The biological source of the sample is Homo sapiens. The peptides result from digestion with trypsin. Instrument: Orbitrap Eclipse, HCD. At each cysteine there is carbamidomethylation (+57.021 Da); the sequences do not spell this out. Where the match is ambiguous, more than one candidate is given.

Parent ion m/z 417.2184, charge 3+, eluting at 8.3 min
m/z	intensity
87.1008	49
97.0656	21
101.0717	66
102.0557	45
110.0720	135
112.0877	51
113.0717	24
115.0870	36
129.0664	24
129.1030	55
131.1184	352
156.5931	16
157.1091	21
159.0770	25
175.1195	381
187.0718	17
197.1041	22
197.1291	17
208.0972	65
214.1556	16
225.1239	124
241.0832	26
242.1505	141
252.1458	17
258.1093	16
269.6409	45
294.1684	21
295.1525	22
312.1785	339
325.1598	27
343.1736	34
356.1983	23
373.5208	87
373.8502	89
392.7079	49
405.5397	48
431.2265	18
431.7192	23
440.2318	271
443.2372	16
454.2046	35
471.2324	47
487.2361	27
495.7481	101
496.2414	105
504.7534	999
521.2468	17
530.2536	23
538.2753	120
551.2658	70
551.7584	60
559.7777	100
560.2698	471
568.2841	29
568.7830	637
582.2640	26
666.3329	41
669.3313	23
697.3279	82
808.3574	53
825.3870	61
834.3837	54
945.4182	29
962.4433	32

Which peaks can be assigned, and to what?
175.1195: y1 +R; 312.1785: y2 +H; 156.5931: y2 2+; 538.2753: y4 +PE; 269.6409: y4 2+; 666.3329: y5 +Q; 440.2318: y7 2+ +GR; 504.7534: y8 2+ +E; 568.7830: y9 2+ +Q; 242.1505: b2 +LQ; 157.1091: y1-H2O; 294.1684: y2-H2O; 295.1525: y2-NH3; 521.2468: y4-NH3; 325.1598: y5-NH3 2+; 431.2265: y7-H2O 2+; 431.7192: y7-NH3 2+; 495.7481: y8-H2O 2+; 496.2414: y8-NH3 2+; 559.7777: y9-H2O 2+; 560.2698: y9-NH3 2+; 225.1239: b2-NH3; 214.1556: a2; 159.0770: EG-CO internal; 187.0718: EG internal; 258.1093: QE internal; 343.1736: EGR internal; 471.2324: QEGR internal; 101.0717: Imm-Q; 102.0557: Imm-E; 110.0720: Imm-H; 112.0877: Imm-R-NH3

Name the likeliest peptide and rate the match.
LQEGRQPEHR
Confidence: almost certain
Other candidates: none close